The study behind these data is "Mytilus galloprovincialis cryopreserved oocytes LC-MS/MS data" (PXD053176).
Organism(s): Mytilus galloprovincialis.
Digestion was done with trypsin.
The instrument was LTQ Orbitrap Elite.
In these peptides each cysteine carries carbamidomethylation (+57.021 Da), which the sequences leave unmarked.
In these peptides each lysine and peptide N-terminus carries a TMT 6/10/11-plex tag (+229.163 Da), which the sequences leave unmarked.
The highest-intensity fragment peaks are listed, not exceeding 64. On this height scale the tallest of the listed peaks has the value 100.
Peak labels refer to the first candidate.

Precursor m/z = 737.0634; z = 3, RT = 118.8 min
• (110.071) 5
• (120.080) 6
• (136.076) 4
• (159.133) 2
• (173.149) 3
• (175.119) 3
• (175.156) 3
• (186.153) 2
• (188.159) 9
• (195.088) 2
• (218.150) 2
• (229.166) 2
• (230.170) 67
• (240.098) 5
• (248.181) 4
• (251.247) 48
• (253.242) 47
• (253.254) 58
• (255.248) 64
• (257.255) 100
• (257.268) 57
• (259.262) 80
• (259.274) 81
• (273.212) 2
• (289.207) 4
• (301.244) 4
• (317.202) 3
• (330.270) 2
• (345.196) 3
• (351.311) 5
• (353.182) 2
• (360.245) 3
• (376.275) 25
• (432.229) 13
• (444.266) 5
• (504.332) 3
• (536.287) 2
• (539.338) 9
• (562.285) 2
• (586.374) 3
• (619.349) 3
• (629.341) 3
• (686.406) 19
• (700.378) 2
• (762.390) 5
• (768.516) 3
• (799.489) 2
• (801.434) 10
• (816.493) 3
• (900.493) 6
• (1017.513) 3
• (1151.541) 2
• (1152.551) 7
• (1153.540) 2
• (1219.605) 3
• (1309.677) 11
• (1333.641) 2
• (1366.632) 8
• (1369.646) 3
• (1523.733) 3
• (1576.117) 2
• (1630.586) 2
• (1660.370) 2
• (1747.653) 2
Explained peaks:
mz,ion
120.080,immonium F
136.076,immonium Y
230.170,whole tag
289.207,a1
317.202,b1
376.275,y1
432.229,b2
539.338,y2
686.406,y3
762.390,b10++
801.434,y4
900.493,y5
1309.677,b8
Peptide candidates:
  SDSKNGFDVDFYK: 90%
Modified residues: only the fixed ones
Chemical formula: C92[13C]12H156N19[15N]3O30
Mass error: +0.6 ppm
From protein: Vitellogenin (MGAL_10B083961, A0A8B6F3S5)
Residues: 890-902
Protein's organism: Mytilus galloprovincialis
Neutral mass: 2208.168 Da